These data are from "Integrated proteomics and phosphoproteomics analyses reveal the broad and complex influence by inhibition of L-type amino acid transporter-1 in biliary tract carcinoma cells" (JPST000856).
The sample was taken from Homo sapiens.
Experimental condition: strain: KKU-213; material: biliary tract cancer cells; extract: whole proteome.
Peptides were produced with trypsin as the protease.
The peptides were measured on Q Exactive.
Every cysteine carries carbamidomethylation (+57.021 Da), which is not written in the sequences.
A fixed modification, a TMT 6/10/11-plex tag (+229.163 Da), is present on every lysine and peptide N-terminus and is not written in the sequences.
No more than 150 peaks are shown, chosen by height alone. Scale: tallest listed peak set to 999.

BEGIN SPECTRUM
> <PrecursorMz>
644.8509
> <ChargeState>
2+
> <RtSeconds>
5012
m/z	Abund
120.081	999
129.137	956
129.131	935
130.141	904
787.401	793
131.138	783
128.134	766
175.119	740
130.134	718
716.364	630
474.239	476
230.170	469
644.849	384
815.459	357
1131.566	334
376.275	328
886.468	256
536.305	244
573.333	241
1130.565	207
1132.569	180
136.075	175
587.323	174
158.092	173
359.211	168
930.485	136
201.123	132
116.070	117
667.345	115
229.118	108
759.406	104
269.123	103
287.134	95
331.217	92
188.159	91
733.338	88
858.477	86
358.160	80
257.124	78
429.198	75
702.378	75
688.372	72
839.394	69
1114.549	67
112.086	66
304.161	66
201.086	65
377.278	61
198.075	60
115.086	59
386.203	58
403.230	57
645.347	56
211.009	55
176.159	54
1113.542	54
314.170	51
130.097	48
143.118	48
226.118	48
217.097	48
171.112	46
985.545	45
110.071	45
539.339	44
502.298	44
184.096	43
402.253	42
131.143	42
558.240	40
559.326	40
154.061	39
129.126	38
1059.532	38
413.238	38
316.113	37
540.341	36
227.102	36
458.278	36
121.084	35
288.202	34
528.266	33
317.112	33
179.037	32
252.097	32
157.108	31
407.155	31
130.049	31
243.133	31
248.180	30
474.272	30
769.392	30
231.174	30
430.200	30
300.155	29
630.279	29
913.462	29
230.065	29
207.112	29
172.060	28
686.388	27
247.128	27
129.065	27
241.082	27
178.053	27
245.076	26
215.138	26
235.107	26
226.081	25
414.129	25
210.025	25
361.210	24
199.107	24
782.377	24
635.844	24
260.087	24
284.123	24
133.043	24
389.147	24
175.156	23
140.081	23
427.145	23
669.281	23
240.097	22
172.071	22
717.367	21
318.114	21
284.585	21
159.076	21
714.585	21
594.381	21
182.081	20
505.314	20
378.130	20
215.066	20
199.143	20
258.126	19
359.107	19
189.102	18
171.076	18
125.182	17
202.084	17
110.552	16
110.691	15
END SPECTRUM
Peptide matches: {"EDLEAVVER": "very strong, 99%"}
PTMs: only the fixed ones
Monoisotopic mass: 1287.6873 Da
Error: -0.1 ppm
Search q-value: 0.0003
Neutral mass: 1287.687 Da
Fragment matches: immonium R-NH3 = 112.09 | reporter ion = 128.13 | reporter ion = 129.13 | reporter ion = 129.13 | reporter ion = 129.14 | reporter ion = 130.13 | reporter ion = 130.14 | reporter ion = 131.14 | reporter ion = 131.14 | internal-AV-CO = 143.12 | y(1)-H2O = 157.11 | y(1)-NH3 = 158.09 | internal-AV = 171.11 | y(1) = 175.12 | internal-VV = 199.14 | internal-EA = 201.09 | internal-DL-CO = 201.12 | internal-LE-CO = 215.14 | internal-DL = 229.12 | tag ion = 230.17 | tag ion isotope = 231.17 | internal-LE = 243.13 | y(2)-NH3 = 287.13 | internal-EAV = 300.16 | y(2) = 304.16 | internal-LEA = 314.17 | a(1) = 331.22 | internal-DLE = 358.16 | b(1) = 359.21 | y(3)-NH3 = 386.20 | y(3) = 403.23 | internal-LEAV = 413.24 | internal-DLEA = 429.20 | internal-DLEA isotope = 430.20 | b(2) = 474.24 | y(4) = 502.30 | a(3) = 559.33 | y(5) = 573.33 | b(3) = 587.32 | precursor-H2O++ = 635.84 | precursor++ = 644.85 | precursor++ isotope = 645.35 | a(4) = 688.37 | y(6) = 702.38 | b(4) = 716.36 | b(4) isotope = 717.37 | a(5) = 759.41 | b(5)-H2O = 769.39 | b(5) = 787.40 | y(7) = 815.46 | a(6) = 858.48 | b(6) = 886.47 | y(8)-NH3 = 913.46 | y(8) = 930.49 | b(7) = 985.55